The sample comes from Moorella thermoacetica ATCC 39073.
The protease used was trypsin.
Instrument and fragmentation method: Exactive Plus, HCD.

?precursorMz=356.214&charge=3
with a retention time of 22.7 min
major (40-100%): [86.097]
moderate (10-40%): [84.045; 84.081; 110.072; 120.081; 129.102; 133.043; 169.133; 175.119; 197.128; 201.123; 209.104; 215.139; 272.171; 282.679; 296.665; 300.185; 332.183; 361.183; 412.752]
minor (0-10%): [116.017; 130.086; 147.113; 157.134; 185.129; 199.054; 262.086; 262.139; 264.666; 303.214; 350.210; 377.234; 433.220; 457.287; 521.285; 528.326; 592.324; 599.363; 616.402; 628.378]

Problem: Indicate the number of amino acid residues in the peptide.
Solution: Peptide length = 9 residues.

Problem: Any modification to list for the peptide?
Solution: No.

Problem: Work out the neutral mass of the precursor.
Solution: The m/z less the proton mass (1.00728), all multiplied by 3, is 1065.620 Da.

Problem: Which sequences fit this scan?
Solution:
1. ELAHLIKDK (confident)

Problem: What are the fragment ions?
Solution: 84.045 = imm E-H2O; 84.081 = imm K-NH3; 86.097 = imm L/I; 110.072 = imm H; 129.102 = y1-H2O; 130.086 = y1-NH3; 147.113 = y1; 215.139 = a2; 262.139 = y2; 350.210 = prec-H2O 3+; 377.234 = y6 2+; 412.752 = y7 2+; 433.220 = b4-H2O; 616.402 = y5

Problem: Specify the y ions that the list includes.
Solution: y1, y2, y5, y6 and y7.